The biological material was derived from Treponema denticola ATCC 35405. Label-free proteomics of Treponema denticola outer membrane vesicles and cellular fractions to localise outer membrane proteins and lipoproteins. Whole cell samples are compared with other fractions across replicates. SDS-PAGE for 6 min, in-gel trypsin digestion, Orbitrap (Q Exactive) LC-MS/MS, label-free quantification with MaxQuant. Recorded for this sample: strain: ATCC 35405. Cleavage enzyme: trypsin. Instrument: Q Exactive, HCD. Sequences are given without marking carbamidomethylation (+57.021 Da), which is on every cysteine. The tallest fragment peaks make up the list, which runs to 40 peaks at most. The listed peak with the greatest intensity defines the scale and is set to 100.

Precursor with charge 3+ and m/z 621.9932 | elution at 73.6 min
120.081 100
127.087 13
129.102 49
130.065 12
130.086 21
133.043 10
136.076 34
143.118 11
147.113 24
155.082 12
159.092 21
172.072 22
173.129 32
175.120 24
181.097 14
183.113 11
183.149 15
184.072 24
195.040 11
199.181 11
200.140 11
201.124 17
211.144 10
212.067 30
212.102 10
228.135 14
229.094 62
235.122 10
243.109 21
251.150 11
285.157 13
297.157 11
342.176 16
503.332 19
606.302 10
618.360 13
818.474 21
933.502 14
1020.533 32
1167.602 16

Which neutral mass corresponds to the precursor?
1862.958 Da, from (m/z − 1.00728) × 3.

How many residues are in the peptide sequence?
Its length is 17 residues.

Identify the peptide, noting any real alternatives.
NNILGNAFSDSLDSIRK (prob. 99%)

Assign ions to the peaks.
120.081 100 immonium F
127.087 13 unassigned
129.102 49 y1-H2O+
130.065 12 unassigned
130.086 21 y1-NH3+
133.043 10 unassigned
136.076 34 unassigned
143.118 11 unassigned
147.113 24 y1+
155.082 12 unassigned
159.092 21 unassigned
172.072 22 int(GN)
173.129 32 int(SL-CO)
175.120 24 unassigned
181.097 14 unassigned
183.113 11 int(SL-H2O)
183.149 15 unassigned
184.072 24 unassigned
195.040 11 unassigned
199.181 11 unassigned
200.140 11 y3-NH3++
201.124 17 int(SL)
211.144 10 unassigned
212.067 30 b2-NH3+
212.102 10 unassigned
228.135 14 int(NI)
229.094 62 b2+
235.122 10 unassigned
243.109 21 int(GNA)
251.150 11 unassigned
285.157 13 int(LGN)
297.157 11 unassigned
342.176 16 b3+
503.332 19 y4+
606.302 10 unassigned
618.360 13 y5+
818.474 21 y7+
933.502 14 y8+
1020.533 32 y9+
1167.602 16 y10+

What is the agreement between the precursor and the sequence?
From the calculated m/z, 621.9902, an error of +4.9 ppm follows.

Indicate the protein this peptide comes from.
Conserved domain protein (TDE_1919, Q73LE6), residues 478 to 494.

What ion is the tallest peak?
The ion at m/z 120.081 is immonium F, corresponding to the immonium ion of phenylalanine.

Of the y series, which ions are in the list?
y1, y4, y5, y7, y8, y9 and y10.